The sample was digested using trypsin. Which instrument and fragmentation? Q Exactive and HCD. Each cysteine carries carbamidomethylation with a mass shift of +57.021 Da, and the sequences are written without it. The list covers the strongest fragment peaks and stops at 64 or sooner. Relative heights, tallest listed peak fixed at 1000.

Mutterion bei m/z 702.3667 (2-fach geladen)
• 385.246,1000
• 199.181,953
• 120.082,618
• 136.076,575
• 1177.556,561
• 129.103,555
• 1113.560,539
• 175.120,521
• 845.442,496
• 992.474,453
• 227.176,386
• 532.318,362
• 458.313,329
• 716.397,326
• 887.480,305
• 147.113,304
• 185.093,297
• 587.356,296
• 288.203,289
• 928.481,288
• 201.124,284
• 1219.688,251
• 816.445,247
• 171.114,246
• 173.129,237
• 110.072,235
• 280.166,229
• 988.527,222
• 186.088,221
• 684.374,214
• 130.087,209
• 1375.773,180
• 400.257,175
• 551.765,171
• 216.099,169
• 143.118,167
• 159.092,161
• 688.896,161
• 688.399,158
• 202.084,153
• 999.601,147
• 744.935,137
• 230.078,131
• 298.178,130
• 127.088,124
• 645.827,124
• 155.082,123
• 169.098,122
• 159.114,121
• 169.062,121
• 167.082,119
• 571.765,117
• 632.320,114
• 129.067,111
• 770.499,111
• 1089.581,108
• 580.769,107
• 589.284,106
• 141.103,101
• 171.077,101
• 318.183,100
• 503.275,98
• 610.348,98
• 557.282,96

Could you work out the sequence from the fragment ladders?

The precursor has m/z 702.3667 and charge 2+, which gives a neutral mass of 1402.719 Da.

y ladder (C-terminus first), start = water + proton (19.018):
y1 175.120: +156.102 = R
y2 288.203: +113.083 = L/I
y4 458.313: +170.110 = a gap consistent with A + V, or G + L/I
y5 587.356: +129.043 = E
y6 716.397: +129.041 = E
y7 845.442: +129.045 = E
y8 992.474: +147.032 = M(+15.99)
y10 1177.556: +185.082 = a gap consistent with A + N, or G + Q
Whole peptide (MH+) minus the last y ion: 226.17 = tentatively L/I + L/I

Sequence with mass gaps: <gap 226.17><gap 185.082>M[Oxidation]EEE<gap 170.110>LR. L = Leu or Ile.

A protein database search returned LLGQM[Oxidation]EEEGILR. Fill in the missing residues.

226.17 = LL (calculated 226.168)
185.082 = GQ (calculated 185.080)
170.110 = GI (calculated 170.106)
Its calculated mass is 1402.713 Da, and the precursor gives 1402.719.

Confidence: 99%
Ions assigned: y1 at 175.120; a2 at 199.181; b2 at 227.176; y2 at 288.203; y4 at 458.313; y9-H2O++ at 551.765; y10-CH4SO++ at 557.282; y10-NH3++ at 580.769; y5 at 587.356; y10++ at 589.284; y11++ at 645.827; y6 at 716.397; y7 at 845.442; y8-CH4SO at 928.481; y8 at 992.474; y10-CH4SO at 1113.560; y10 at 1177.556